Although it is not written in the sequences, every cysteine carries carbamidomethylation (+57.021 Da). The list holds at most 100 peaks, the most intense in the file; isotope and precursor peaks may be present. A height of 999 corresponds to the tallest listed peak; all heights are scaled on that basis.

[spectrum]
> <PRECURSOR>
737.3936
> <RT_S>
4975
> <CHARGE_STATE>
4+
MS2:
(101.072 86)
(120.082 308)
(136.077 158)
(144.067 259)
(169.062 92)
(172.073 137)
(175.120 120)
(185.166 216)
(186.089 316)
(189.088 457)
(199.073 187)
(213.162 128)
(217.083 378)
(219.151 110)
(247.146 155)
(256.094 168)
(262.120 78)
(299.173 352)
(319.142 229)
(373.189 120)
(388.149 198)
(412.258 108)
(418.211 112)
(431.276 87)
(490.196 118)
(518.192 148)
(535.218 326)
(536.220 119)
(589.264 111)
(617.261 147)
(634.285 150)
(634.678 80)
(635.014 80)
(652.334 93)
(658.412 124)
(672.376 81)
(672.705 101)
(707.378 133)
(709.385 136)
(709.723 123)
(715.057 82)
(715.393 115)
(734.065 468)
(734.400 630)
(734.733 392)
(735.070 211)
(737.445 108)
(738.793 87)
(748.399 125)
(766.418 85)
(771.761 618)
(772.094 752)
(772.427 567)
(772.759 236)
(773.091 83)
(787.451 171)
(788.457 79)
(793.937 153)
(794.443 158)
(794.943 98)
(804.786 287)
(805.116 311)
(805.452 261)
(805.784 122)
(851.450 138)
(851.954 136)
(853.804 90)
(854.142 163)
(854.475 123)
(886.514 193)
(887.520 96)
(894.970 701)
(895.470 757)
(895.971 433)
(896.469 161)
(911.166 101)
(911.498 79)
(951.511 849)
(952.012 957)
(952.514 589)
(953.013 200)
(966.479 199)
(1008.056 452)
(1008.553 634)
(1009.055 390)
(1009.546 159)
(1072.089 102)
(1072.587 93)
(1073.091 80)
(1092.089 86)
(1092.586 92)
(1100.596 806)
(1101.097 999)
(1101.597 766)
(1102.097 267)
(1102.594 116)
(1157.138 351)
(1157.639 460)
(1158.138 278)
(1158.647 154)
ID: DTGNFVIGQILSDQSRDTIVENIQKR 99%
Formula: C125H208N38O44
Theoretical neutral mass: 2945.5207 Da
Protein: DNA polymerase alpha catalytic subunit (POLA1, P09884)
Protein positions: 1090-1115
Organism: Homo sapiens
Measured neutral mass: 2945.545 Da
Fragment assignments: 101.072 Imm-Q, 120.082 Imm-F, 172.073 GN internal, 175.120 y_1, 185.166 VI-28 internal, 186.089 GQ internal, 189.088 a_2, 199.073 b_2-18, 213.162 VI internal, 217.083 b_2, 219.151 FV-28 internal, 247.146 FV internal, 256.094 b_3-18, 262.120 NF internal, 299.173 IGQ internal, 319.142 GNF internal, 388.149 b_4, 412.258 IGQI internal, 418.211 GNFV internal, 431.276 y_3, 518.192 b_5-17, 535.218 b_5, 536.220 b_5 iso1, 617.261 b_6-17, 634.285 b_6, 634.678 y_16(3+), 635.014 y_16(3+) iso1, 658.412 y_5, 672.376 y_17(3+), 672.705 y_17(3+) iso1, 715.057 y_18(3+), 715.393 y_18(3+) iso1, 734.065 y_19(3+), 734.400 y_19(3+) iso1, 734.733 y_19(3+) iso2, 735.070 y_19(3+) iso3, 771.761 y_20(3+), 772.094 y_20(3+) iso1, 772.427 y_20(3+) iso2, 772.759 y_20(3+) iso3, 787.451 y_6, 788.457 y_6 iso1, 793.937 y_13(2+), 794.443 y_13(2+) iso1, 794.943 y_13(2+) iso2, 804.786 y_21(3+), 805.116 y_21(3+) iso1, 805.452 y_21(3+) iso2, 805.784 y_21(3+) iso3, 851.450 y_14(2+), 851.954 y_14(2+) iso1, 853.804 y_22(3+), 854.142 y_22(3+) iso1, 854.475 y_22(3+) iso2, 886.514 y_7, 887.520 y_7 iso1, 894.970 y_15(2+), 895.470 y_15(2+) iso1, 895.971 y_15(2+) iso2, 896.469 y_15(2+) iso3, 951.511 y_16(2+), 952.012 y_16(2+) iso1, 952.514 y_16(2+) iso2, 953.013 y_16(2+) iso3, 1008.056 y_17(2+), 1008.553 y_17(2+) iso1, 1009.055 y_17(2+) iso2, 1072.089 y_18(2+), 1072.587 y_18(2+) iso1, 1073.091 y_18(2+) iso2, 1092.089 y_19-17(2+), 1092.586 y_19-17(2+) iso1, 1100.596 y_19(2+), 1101.097 y_19(2+) iso1, 1101.597 y_19(2+) iso2, 1102.097 y_19(2+) iso3, 1157.138 y_20(2+), 1157.639 y_20(2+) iso1, 1158.138 y_20(2+) iso2, 1158.647 y_20(2+) iso3

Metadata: Organism: Homo sapiens. Experimental condition: extract: whole proteome; method: triplex SILAC (light/medium/heavy), basic reversed-phase fractionation, Q Exactive; silac mix: light DMSO, medium lenalidomide 1 uM, heavy lenalidomide 10 uM; fraction: 19. Protein digestion was performed with trypsin. Fragmentation: HCD.